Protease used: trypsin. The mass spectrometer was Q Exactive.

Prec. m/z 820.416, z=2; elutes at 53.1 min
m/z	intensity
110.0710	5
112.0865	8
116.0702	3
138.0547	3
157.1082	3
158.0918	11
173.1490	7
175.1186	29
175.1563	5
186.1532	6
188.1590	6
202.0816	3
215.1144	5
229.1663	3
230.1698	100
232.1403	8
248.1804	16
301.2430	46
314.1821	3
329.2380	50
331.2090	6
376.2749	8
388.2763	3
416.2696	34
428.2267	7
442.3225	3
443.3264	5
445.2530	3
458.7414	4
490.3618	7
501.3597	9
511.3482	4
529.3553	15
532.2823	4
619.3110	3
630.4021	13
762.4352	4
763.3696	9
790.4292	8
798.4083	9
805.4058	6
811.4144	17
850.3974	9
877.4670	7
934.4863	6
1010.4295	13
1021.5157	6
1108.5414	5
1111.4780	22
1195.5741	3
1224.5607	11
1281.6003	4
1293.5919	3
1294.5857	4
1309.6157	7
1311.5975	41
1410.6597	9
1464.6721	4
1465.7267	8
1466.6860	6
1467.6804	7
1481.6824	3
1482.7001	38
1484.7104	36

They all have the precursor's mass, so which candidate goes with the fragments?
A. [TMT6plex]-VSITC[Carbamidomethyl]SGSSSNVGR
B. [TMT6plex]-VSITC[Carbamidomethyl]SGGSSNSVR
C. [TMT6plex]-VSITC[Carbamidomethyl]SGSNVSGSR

Selected: A, [TMT6plex]-VSITC[Carbamidomethyl]SGSSSNVGR. In terms of matched b and y ions, the counts are 24 for A, 15 for B and 17 for C.

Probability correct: 99%
Interpreted peaks: cleaved tag 230.1698 | b1 329.2380 | a1 301.2430 | y13 1311.5975 | b2 416.2696 | y1 175.1186 | y11 1111.4780 | parent-H2O^2 811.4144 | b3 529.3553 | b4 630.4021 | y10 1010.4295 | y12 1224.5607 | y1-NH3 158.0918 | a3 501.3597 | y9 850.3974 | y8 763.3696 | y2 232.1403 | imm R-NH3 112.0865 | b5 790.4292 | b13 1465.7267 | b6 877.4670 | y4-NH3 428.2267 | b11 1309.6157 | b7 934.4863 | y3 331.2090 | b8 1021.5157 | y2-NH3 215.1144 | b9 1108.5414 | b3-H2O 511.3482 | y5 532.2823 | y13-NH3 1294.5857 | a5 762.4352 | y13-H2O 1293.5919 | y1-H2O 157.1082 | a2 388.2763 | y4 445.2530 | b10 1195.5741 | internal SN 202.0816 | y6 619.3110 | y3-NH3 314.1821